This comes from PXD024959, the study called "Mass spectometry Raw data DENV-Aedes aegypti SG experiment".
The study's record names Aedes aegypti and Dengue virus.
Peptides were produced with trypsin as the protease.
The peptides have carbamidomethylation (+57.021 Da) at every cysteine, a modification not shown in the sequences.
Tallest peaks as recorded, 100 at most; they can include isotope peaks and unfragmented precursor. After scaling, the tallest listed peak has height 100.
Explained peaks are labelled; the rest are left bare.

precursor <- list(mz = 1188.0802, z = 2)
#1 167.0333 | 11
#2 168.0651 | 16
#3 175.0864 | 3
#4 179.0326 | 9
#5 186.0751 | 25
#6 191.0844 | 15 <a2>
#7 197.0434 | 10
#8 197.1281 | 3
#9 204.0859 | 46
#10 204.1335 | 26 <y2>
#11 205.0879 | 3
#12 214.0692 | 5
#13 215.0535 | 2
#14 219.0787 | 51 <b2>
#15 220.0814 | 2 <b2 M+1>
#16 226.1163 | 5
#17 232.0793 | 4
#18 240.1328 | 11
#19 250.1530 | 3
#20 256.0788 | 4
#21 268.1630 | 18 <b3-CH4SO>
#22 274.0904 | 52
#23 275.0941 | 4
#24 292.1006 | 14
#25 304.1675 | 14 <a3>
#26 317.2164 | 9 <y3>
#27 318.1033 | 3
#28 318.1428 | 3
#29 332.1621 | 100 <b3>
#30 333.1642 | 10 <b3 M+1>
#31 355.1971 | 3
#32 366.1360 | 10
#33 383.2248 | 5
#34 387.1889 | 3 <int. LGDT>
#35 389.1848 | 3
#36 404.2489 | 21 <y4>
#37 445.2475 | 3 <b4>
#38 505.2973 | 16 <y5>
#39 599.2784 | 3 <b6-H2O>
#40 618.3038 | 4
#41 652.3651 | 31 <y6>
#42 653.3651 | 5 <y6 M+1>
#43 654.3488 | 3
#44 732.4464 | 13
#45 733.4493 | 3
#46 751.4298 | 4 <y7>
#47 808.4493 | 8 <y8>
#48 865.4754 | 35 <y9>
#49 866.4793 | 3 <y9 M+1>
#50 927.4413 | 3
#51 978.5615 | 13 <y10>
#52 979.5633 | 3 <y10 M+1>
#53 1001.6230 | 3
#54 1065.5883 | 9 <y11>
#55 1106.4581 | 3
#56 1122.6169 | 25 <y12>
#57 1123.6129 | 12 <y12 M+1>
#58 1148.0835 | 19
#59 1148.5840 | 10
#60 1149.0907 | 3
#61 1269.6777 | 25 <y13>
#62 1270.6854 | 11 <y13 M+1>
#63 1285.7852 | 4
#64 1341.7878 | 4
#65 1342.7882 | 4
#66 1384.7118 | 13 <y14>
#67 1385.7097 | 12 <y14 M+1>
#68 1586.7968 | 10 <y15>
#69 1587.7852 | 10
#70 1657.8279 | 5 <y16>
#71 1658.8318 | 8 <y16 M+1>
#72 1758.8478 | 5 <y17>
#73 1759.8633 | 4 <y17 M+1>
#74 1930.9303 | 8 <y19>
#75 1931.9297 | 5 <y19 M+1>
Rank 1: M[Oxidation]AILGDTAW[Oxidation]DFGSLGGVFTSIGK [0.40] or M[Oxidation]AILGDTAW[Oxidation]DFGSLGGVFTSLGK [0.40]
Precursor neutral mass: 2374.146 Da